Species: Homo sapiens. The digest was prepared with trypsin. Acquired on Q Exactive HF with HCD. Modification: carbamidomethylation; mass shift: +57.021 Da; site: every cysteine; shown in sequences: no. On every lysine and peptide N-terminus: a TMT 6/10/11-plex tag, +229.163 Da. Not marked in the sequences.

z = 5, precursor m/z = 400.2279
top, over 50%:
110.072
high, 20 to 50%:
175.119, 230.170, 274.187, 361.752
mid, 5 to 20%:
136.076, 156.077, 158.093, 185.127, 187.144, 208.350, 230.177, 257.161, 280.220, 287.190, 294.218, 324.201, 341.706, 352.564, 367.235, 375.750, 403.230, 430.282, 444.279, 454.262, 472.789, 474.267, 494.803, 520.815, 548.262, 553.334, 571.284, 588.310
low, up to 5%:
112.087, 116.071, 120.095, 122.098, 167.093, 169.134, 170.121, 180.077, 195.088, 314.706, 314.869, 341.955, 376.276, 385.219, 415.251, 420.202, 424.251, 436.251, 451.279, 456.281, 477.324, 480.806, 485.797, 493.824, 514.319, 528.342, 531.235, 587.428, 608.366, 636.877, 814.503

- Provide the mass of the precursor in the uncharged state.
  That works out to 1996.103 Da: (m/z − 1.00728) × 5.

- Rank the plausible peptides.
  1) KYHTINGHNAEVR - 99%

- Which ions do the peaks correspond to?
  imm. H 110.072, imm. R-NH3 112.087, imm. Y 136.076, y1-NH3 158.093, internal-GH-CO 167.093, y1 175.119, internal-GH 195.088, whole tag 230.170, y2-NH3 257.161, y2 274.187, b1^2 294.218, b2-NH3^2 367.235, b2^2 375.750, y3-H2O 385.219, y3 403.230, b3^2 444.279, y4 474.267, b4-H2O^2 485.797, b4^2 494.803, y5-NH3 571.284, b1 587.428, y5 588.310, b6^2 608.366, b7^2 636.877

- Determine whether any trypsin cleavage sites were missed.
  The count is 1, after K1.

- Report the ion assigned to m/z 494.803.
  The peak at m/z 494.803 is assigned to b4^2, which represents the first 4 residues (KYHT), charge 2+.

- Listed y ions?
  y1, y2, y3, y4 and y5.